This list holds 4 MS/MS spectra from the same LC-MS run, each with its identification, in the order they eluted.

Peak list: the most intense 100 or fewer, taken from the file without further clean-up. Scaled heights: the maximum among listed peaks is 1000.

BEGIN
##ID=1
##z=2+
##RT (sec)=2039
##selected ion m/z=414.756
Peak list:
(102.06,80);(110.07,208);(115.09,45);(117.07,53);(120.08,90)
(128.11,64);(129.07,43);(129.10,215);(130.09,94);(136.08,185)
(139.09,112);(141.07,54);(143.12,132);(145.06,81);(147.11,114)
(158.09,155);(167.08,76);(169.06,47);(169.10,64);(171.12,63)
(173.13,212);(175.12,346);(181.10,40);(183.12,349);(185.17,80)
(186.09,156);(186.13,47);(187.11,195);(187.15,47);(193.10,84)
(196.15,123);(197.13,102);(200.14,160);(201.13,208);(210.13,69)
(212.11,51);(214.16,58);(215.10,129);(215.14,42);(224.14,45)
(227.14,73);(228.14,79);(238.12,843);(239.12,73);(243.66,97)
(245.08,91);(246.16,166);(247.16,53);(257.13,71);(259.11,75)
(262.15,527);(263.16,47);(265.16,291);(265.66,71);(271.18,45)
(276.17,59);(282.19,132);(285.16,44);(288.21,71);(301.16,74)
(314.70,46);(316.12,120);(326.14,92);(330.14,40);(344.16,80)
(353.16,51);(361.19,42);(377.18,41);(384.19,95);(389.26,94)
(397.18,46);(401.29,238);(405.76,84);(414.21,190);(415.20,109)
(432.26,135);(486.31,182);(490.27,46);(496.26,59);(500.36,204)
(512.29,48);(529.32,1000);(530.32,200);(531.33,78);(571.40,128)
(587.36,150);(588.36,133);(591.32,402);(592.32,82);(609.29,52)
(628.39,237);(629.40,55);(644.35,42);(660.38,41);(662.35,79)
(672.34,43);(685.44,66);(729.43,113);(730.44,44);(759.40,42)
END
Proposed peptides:
* VTVPTGVR 0.95
Protein match: Redox-sensing transcriptional repressor Rex (rex, A0A9Q3SVQ9); Species: Leuconostoc gasicomitatum; Measured neutral mass: 827.497 Da
Ion assignments: 529.32 -> y5, 183.12 -> b2-18, 175.12 -> y1, 265.16 -> y5^2, 628.39 -> y6, 173.13 -> a2, 201.13 -> b2, 530.32 -> y5+i, 158.09 -> y1-17, 432.26 -> y4, 282.19 -> b3-18, 729.43 -> y7, 265.66 -> y5^2+i, 512.29 -> y5-17, 314.70 -> y6^2, 730.44 -> y7+i
Likely also present: SGNAVILR [z=2] - 145.06 -> b2, 259.11 -> b3, 288.21 -> y2, 330.14 -> b4, 401.29 -> y3, 500.36 -> y4, 685.44 -> y6

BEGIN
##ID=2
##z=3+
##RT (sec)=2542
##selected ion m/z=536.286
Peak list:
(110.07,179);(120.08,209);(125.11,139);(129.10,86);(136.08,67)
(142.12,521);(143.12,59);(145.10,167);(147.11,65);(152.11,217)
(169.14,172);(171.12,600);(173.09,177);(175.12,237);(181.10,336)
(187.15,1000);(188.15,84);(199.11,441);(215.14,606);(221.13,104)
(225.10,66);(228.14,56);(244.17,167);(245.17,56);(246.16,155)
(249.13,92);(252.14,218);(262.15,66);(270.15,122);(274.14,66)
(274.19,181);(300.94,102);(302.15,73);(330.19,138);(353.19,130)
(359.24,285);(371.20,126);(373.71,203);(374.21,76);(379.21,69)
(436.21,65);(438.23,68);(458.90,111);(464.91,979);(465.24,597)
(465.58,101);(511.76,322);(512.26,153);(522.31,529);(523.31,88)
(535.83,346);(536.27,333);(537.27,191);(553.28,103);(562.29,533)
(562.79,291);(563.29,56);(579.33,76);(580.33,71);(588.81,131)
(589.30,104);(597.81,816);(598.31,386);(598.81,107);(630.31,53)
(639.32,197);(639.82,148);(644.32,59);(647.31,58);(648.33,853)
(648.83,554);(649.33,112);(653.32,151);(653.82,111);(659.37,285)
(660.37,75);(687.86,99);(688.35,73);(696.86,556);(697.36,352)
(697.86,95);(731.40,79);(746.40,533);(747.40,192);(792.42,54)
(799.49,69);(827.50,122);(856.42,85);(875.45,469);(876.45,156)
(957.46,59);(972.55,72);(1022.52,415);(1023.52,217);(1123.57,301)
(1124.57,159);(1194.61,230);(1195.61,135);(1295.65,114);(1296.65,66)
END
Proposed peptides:
* LTPTATFESHYIAR 0.99
Measured neutral mass: 1605.836 Da
Ion assignments: 187.15 -> a2, 464.91 -> y12^3, 648.33 -> y11^2, 597.81 -> y10^2, 215.14 -> b2, 171.12 -> internal TP-28, 465.24 -> y12^3+i, 696.86 -> y12^2, 648.83 -> y11^2+i, 562.29 -> y9^2, 746.40 -> y6, 522.31 -> y4, 875.45 -> y7, 199.11 -> internal TP, 1022.52 -> y8, 598.31 -> y10^2+i, 697.36 -> y12^2+i, 181.10 -> internal TP-18, 511.76 -> y8^2, 1123.57 -> y9, 562.79 -> y9^2+i, 359.24 -> y3, 659.37 -> y5, 175.12 -> y1, 1194.61 -> y10, 252.14 -> internal PTA-18, 1023.52 -> y8+i, 120.08 -> immonium F, 373.71 -> y6^2, 639.32 -> y11-18^2, 747.40 -> y6+i, 110.07 -> immonium H, 173.09 -> internal TA, 145.10 -> internal TA-28, 1124.57 -> y9+i, 876.45 -> y7+i, 246.16 -> y2, 512.26 -> y8^2+i, 639.82 -> y11-18^2+i, 330.19 -> y5^2, 1195.61 -> y10+i, 588.81 -> y10-18^2, 371.20 -> internal TPTA, 270.15 -> internal PTA, 1295.65 -> y11, 649.33 -> y11^2+2i, 598.81 -> y10^2+2i, 589.30 -> y10-18^2+i, 221.13 -> internal TF-28, 553.28 -> y9-18^2, 465.58 -> y12^3+2i, 687.86 -> y12-18^2, 697.86 -> y12^2+2i, 249.13 -> internal TF, 523.31 -> y4+i, 188.15 -> a2+i, 374.21 -> y6^2+i, 660.37 -> y5+i, 688.35 -> y12-18^2+i, 438.23 -> y7^2, 136.08 -> immonium Y, 274.14 -> internal TAT, 225.10 -> internal SH, 1296.65 -> y11+i, 647.31 -> internal PTATFE, 563.29 -> y9^2+2i

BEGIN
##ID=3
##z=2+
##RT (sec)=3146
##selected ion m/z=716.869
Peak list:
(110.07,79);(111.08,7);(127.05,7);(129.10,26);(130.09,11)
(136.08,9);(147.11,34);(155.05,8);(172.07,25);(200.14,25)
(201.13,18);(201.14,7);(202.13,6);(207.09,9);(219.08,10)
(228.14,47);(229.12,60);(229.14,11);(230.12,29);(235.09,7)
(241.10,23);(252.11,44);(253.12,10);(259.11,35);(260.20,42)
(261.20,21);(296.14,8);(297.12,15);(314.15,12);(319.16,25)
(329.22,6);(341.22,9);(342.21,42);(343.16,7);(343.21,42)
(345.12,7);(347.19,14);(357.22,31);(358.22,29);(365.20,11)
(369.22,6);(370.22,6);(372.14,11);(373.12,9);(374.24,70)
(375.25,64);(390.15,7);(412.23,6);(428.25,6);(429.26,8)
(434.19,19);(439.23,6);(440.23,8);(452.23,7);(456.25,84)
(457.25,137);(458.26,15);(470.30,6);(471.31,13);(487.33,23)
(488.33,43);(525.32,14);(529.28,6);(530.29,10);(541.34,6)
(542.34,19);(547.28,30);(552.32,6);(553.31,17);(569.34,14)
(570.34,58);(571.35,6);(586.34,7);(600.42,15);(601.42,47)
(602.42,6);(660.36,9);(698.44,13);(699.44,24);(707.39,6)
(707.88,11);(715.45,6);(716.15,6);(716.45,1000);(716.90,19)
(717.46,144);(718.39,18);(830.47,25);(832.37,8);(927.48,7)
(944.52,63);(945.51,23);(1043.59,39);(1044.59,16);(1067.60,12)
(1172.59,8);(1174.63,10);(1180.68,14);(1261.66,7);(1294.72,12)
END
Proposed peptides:
* GNSMVNIGILDGDK 0.99
Measured neutral mass: 1431.723 Da
Ion assignments: 944.52 -> y9, 342.21 -> internal ILD, 1043.59 -> y10, 259.11 -> b3, 147.11 -> y1, 547.28 -> y5, 129.10 -> y1-18, 172.07 -> b2, 319.16 -> y3, 830.47 -> y8, 241.10 -> b3-18, 434.19 -> y4, 1044.59 -> y10+i, 372.14 -> b4-18, 130.09 -> y1-17, 1174.63 -> y11, 660.36 -> y6, 373.12 -> b4-17, 155.05 -> b2-17, 390.15 -> b4, 1261.66 -> y12

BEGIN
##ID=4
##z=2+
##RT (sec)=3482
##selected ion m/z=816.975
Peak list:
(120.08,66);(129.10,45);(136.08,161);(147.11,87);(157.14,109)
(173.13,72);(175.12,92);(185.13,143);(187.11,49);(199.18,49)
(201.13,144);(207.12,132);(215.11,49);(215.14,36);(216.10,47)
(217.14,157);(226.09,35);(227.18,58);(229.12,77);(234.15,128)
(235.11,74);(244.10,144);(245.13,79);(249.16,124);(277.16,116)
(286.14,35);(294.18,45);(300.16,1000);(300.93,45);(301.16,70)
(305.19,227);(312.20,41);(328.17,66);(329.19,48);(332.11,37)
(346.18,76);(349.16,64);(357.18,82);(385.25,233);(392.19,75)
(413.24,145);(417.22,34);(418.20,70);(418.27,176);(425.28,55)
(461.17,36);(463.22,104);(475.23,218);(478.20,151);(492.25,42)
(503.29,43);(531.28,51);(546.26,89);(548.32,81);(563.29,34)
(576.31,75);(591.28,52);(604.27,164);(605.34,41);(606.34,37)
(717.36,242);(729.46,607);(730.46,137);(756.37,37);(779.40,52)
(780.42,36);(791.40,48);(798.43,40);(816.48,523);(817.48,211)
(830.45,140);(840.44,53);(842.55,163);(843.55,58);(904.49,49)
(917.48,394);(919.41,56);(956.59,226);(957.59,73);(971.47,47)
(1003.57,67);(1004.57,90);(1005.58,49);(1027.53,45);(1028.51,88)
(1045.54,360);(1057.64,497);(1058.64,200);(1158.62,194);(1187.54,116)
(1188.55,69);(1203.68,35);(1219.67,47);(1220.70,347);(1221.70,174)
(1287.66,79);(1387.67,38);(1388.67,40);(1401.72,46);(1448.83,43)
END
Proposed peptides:
* LADLYTNLPTIIASK 0.99
Measured neutral mass: 1631.935 Da
Ion assignments: 300.16 -> b3, 729.46 -> y7, 1057.64 -> y10, 1220.70 -> y11, 385.25 -> a4, 305.19 -> y3, 956.59 -> y9, 1058.64 -> y10+i, 418.27 -> y4, 1221.70 -> y11+i, 842.55 -> y8, 136.08 -> immonium Y, 413.24 -> b4, 201.13 -> internal DL-28, 185.13 -> b2, 730.46 -> y7+i, 234.15 -> y2, 249.16 -> internal LY-28, 277.16 -> internal LY, 157.14 -> a2, 463.22 -> internal ADLY, 147.11 -> y1, 548.32 -> a5, 229.12 -> internal DL, 576.31 -> b5, 392.19 -> internal DLY, 957.59 -> y9+i, 227.18 -> internal II, 843.55 -> y8+i, 425.28 -> internal LPTI, 904.49 -> b8, 199.18 -> internal II-28, 791.40 -> b7, 329.19 -> internal TNL, 216.10 -> internal TN, 129.10 -> y1-18, 294.18 -> internal LPT-18, 1448.83 -> y13, 492.25 -> internal LYTN, 312.20 -> internal LPT, 215.14 -> internal TI, 1203.68 -> y11-17
Likely also present: MITVSEMSFSFAGPK [z=2] - 245.13 -> b2, 346.18 -> b3, 606.34 -> y6, 840.44 -> y8, 971.47 -> y9, 1387.67 -> y13

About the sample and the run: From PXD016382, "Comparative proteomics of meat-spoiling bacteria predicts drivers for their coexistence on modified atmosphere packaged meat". Proteolysis: trypsin. The spectra come from Q Exactive HF-X, and fragmentation was by HCD.